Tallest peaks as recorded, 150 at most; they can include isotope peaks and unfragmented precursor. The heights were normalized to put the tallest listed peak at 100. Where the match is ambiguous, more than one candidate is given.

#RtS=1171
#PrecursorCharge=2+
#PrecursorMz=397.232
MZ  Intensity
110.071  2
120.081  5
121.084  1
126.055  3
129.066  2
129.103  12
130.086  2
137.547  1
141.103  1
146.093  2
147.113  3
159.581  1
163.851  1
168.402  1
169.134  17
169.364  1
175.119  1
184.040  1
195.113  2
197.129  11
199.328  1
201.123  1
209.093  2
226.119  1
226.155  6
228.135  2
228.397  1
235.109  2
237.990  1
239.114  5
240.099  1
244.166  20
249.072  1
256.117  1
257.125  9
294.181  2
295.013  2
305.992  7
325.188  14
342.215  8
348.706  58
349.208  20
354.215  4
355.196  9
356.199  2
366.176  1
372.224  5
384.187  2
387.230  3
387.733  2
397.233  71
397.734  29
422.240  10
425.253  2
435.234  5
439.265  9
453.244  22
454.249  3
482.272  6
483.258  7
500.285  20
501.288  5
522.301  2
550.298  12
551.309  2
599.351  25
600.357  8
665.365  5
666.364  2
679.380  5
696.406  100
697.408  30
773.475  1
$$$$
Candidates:
* PPVQQPK, 0.99
PTMs: none | Formula: C36H60N10O10 | Calculated mass: 792.4494 Da | Share of listed intensity explained: 86% | Bonds covered: 6 of 6 | Protein match: BAG family molecular chaperone regulator 4 (BAG4, O95429) | Residues: 290-296 | Measured neutral mass: 792.449 Da | Stretches of unproven order: none
Ion assignments: y6 at 696.406, p²⁺ at 397.233, y6²⁺ at 348.706, y6 iso1 at 697.408, p²⁺ iso1 at 397.734, y5 at 599.351, int PVQQ at 453.244, y2 at 244.166, y6²⁺ iso1 at 349.208, y4 at 500.285, int PV-CO at 169.134, int PVQ at 325.188, y1-H2O at 129.103, b5 at 550.298, int PV at 197.129, b4 at 422.240, y3-NH3 at 355.196, int QQ at 257.125, y5 iso1 at 600.357, y4-NH3 at 483.258, y2-H2O at 226.155, y4-H2O at 482.272, y4 iso1 at 501.288, y3 at 372.224, y6-NH3 at 679.380, y3-H2O at 354.215, y1 at 147.113, int PVQQ iso1 at 454.249, y1-NH3 at 130.086, b3 at 294.181, y3-NH3 iso1 at 356.199, b2 at 195.113, a5 at 522.301, int VQ at 228.135, int QP at 226.119

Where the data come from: Source organism: Homo sapiens. Fragmentation method: HCD.